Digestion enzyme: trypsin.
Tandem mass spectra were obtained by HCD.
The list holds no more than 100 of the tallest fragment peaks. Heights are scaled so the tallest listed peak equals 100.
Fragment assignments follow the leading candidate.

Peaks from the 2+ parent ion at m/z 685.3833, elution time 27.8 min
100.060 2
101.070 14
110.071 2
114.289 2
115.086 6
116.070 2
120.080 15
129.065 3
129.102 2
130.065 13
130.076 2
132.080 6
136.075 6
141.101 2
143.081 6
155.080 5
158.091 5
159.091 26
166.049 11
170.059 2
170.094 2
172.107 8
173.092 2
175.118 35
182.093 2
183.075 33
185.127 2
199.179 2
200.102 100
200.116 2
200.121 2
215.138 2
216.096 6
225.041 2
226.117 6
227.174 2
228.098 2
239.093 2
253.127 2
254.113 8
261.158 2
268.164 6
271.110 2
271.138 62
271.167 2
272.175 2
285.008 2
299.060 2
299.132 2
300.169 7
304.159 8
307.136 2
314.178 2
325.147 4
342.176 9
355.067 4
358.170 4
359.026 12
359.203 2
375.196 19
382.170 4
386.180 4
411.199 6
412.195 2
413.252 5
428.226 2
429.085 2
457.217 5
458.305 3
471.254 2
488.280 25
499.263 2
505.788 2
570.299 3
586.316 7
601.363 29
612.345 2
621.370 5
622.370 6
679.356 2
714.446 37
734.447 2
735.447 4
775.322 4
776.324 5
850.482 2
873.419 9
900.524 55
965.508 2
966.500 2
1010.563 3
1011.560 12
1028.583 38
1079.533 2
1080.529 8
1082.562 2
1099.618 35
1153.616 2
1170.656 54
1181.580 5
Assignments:
* 175.118 = y1 +R
* 304.159 = y2 +E
* 375.196 = y3 +A
* 488.280 = y4 +L
* 601.363 = y5 +L
* 714.446 = y6 +L
* 900.524 = y7 +W
* 1028.583 = y8 +Q
* 1099.618 = y9 +A
* 1170.656 = y10 +A
* 200.102 = b2 +AQ
* 271.138 = b3 +A
* 342.176 = b4 +A
* 158.091 = y1-NH3
* 358.170 = y3-NH3
* 471.254 = y4-NH3
* 1010.563 = y8-H2O
* 1011.560 = y8-NH3
* 505.788 = y8-H2O^2
* 182.093 = b2-H2O
* 183.075 = b2-NH3
* 253.127 = b3-H2O
* 254.113 = b3-NH3
* 325.147 = b4-NH3
* 172.107 = a2
* 314.178 = a4
* 115.086 = internal AA-CO
* 143.081 = internal AA
* 185.127 = internal LA
* 199.179 = internal LL-CO
* 227.174 = internal LL
* 272.175 = internal WL-CO
* 300.169 = internal WL
* 386.180 = internal AQW
* 413.252 = internal WLL
* 428.226 = internal QWL
* 457.217 = internal AAQW
* 499.263 = internal AQWL
* 101.070 = imm. Q
* 159.091 = imm. W
Putative peptide: AQAAQWLLLAER, 0.99
Modified residues: none | Elemental formula: C62H100N18O17 | Precursor mass error: +0.5 ppm | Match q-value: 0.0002 | Precursor neutral mass: 1368.752 Da
Looks chimeric with: WTDDDLYGIIR, charge 2, m/z 683.83; its peaks: y4 458.305, y5 621.370, y6 734.447, y9 1079.533